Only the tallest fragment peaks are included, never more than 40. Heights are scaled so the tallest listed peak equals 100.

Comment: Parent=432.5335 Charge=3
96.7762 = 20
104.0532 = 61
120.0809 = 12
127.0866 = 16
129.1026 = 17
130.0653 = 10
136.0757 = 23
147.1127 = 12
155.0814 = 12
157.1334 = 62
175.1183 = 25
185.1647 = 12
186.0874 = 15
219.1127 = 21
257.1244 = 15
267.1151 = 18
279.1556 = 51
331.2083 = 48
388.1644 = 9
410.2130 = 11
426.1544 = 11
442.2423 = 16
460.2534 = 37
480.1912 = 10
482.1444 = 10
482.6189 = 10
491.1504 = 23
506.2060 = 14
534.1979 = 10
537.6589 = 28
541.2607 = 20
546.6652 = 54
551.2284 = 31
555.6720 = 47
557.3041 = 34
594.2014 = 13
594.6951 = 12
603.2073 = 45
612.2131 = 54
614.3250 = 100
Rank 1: YMANAMGPEGVR, 99%
Theoretical neutral mass: 1294.5798 Da
Matched intensity: 51%
Bonds covered: 7 of 11
Protein: Enoyl-[acyl-carrier-protein] reductase [NADH] FabI (fabI, P0AEK5)
Position in protein: 172-183
Taxon: Escherichia coli
Observed mass: 1294.579 Da
Residues whose order the peaks leave open: Y1-N4, G10-V11
Peak labels: 614.3250 y6; 104.0532 imm M; 279.1556 y5(2+); 331.2083 y3; 460.2534 y4; 557.3041 y5; 551.2284 b5; 175.1183 y1; 136.0757 imm Y; 267.1151 a2; 442.2423 y4-H2O; 127.0866 internal-GP-CO; 257.1244 internal-ANA; 186.0874 internal-AN; 155.0814 internal-GP; 534.1979 b5-NH3; 480.1912 b4; 388.1644 internal-MANA

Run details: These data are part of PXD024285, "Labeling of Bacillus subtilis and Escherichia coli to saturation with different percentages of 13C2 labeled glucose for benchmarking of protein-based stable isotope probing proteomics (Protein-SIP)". The study covers Escherichia coli and Bacillus subtilis subsp. subtilis 6051-HGW. Protease: trypsin. Fragmentation by HCD; spectra measured on Q Exactive Plus.